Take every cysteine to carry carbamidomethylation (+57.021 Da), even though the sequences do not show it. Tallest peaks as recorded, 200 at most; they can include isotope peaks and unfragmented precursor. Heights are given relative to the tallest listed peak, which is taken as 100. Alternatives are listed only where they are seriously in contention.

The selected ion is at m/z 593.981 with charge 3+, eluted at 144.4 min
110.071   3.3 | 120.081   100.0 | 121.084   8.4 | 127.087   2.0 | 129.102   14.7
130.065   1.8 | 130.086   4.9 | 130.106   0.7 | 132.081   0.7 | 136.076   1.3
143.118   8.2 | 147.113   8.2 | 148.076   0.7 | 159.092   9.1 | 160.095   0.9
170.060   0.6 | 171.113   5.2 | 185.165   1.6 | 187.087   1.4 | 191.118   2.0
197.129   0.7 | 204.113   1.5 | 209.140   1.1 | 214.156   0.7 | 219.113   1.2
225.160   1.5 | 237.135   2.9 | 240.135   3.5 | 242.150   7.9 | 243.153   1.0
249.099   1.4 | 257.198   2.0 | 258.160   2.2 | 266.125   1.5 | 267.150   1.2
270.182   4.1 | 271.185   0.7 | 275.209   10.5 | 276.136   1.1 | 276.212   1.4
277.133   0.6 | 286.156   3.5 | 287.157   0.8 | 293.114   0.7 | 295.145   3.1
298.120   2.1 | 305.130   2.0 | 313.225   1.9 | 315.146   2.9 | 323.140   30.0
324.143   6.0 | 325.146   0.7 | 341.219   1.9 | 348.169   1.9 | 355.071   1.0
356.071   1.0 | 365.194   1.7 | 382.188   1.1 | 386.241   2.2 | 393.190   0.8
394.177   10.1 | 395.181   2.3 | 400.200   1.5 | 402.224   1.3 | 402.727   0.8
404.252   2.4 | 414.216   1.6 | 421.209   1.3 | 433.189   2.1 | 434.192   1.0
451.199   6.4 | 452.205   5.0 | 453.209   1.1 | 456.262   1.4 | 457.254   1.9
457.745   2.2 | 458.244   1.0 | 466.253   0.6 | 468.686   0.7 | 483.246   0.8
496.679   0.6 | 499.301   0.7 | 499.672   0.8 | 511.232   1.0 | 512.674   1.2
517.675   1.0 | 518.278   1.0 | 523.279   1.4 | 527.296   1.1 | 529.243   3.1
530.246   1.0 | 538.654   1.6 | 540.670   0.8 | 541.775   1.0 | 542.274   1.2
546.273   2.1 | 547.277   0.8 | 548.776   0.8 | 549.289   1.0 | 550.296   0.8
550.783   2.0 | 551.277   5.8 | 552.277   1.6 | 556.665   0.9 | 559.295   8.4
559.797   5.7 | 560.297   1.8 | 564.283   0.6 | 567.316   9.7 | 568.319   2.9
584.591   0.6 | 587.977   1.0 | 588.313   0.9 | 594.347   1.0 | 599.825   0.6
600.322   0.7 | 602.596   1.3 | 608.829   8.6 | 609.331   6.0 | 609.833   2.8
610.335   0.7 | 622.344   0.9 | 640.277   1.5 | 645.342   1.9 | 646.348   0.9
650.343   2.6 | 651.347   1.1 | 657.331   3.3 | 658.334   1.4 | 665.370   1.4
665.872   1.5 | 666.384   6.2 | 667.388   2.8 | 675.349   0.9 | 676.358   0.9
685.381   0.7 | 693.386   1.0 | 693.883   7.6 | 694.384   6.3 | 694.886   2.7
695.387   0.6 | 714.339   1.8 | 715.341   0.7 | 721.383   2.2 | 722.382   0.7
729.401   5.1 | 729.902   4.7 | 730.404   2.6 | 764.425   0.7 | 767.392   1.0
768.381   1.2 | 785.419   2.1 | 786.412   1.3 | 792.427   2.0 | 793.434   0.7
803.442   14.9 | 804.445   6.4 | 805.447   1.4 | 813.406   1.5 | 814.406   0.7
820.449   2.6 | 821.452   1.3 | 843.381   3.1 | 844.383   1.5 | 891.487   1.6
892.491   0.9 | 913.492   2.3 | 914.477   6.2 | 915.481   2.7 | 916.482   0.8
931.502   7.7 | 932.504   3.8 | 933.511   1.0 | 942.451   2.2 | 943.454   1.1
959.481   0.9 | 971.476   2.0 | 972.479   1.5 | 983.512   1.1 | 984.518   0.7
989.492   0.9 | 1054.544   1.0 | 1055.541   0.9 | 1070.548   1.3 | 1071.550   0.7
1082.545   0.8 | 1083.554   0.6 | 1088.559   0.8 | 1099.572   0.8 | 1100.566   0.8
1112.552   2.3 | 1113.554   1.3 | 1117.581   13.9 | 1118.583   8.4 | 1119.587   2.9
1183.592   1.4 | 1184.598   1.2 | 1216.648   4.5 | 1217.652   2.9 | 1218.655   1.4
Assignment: [+27.9949]-FFAGIVWQHVYEKK, probability 60%
Neutral mass: 1778.921 Da
Peak identities:
- 147.113: y1
- 275.209: y2
- 404.252: y3
- 567.316: y4
- 666.384: y5
- 803.442: y6
- 402.224: y6^2
- 931.502: y7
- 466.253: y7^2
- 1117.581: y8
- 559.295: y8^2
- 1216.648: y9
- 608.829: y9^2
- 665.370: y10^2
- 693.883: y11^2
- 729.401: y12^2
- 323.140: b2
- 394.177: b3
- 451.199: b4
- 564.283: b5
- 129.102: y1-H2O
- 130.086: y1-NH3
- 257.198: y2-H2O
- 386.241: y3-H2O
- 786.412: y6-NH3
- 913.492: y7-H2O
- 914.477: y7-NH3
- 457.254: y7-H2O^2
- 457.745: y7-NH3^2
- 1099.572: y8-H2O
- 550.783: y8-NH3^2
- 599.825: y9-H2O^2
- 600.322: y9-NH3^2
- 305.130: b2-H2O
- 433.189: b4-H2O
- 546.273: b5-H2O
- 645.342: b6-H2O
- 959.481: b8-H2O
- 548.776: b9-H2O^2
- 148.076: a1
- 295.145: a2
- 587.977: precursor-H2O^3
- 143.118: GI-CO internal
- 171.113: GI internal
- 191.118: FA-CO internal
- 209.140: HV-CO internal
- 219.113: FA internal
- 237.135: HV internal
- 242.150: AGI internal
- 258.160: VW-CO internal
- 266.125: QH internal
- 270.182: GIV internal
- 276.136: FAG internal
- 286.156: VW internal
- 293.114: YE internal
- 315.146: WQ internal
- 341.219: AGIV internal
- 365.194: QHV internal
- 400.200: HVY internal
- 414.216: VWQ internal
- 421.209: YEK internal
- 452.205: WQH internal
- 456.262: GIVW internal
- 527.296: IVWQ internal
- 529.243: HVYE internal
- 551.277: VWQH internal
- 110.071: immonium H
- 120.081: immonium F
- 136.076: immonium Y
- 159.092: immonium W
- 121.084: immonium F iso1
- 130.106: y1-H2O iso1
- 160.095: immonium W iso1
- 243.153: AGI internal iso1
- 271.185: GIV internal iso1
- 276.212: y2 iso1
- 287.157: VW internal iso1
- 324.143: b2 iso1
- 325.146: b2 iso2
- 395.181: b3 iso1
- 402.727: y6^2 iso1
- 434.192: b4-H2O iso1
- 453.209: WQH internal iso1
- 458.244: y7-NH3^2 iso1
- 530.246: HVYE internal iso1
- 547.277: b5-H2O iso1
- 552.277: VWQH internal iso1
- 559.797: y8^2 iso1
- 560.297: y8^2 iso2
- 568.319: y4 iso1
- 588.313: precursor-H2O^3 iso1
- 609.331: y9^2 iso1
- 609.833: y9^2 iso2
- 610.335: y9^2 iso3
- 646.348: b6-H2O iso1
- 665.872: y10^2 iso1
- 667.388: y5 iso1
- 694.384: y11^2 iso1
- 694.886: y11^2 iso2
- 695.387: y11^2 iso3
- 729.902: y12^2 iso1
- 730.404: y12^2 iso2
- 804.445: y6 iso1
- 805.447: y6 iso2
- 915.481: y7-NH3 iso1
- 916.482: y7-NH3 iso2
- 932.504: y7 iso1
- 933.511: y7 iso2
- 1100.566: y8-H2O iso1
- 1118.583: y8 iso1
- 1119.587: y8 iso2
- 1217.652: y9 iso1
- 1218.655: y9 iso2

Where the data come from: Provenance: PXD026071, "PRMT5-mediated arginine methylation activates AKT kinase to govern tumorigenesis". organism=Homo sapiens. Conditions of this sample: strain: HEK293T; material: cells; genotype: HA-AKT1 overexpression; time: 48 h post transfection; extract: HA immunoprecipitation, AKT1 gel band. The proteins were cleaved with trypsin. Mass spectrometer: Orbitrap Fusion Lumos. Fragmentation method: HCD.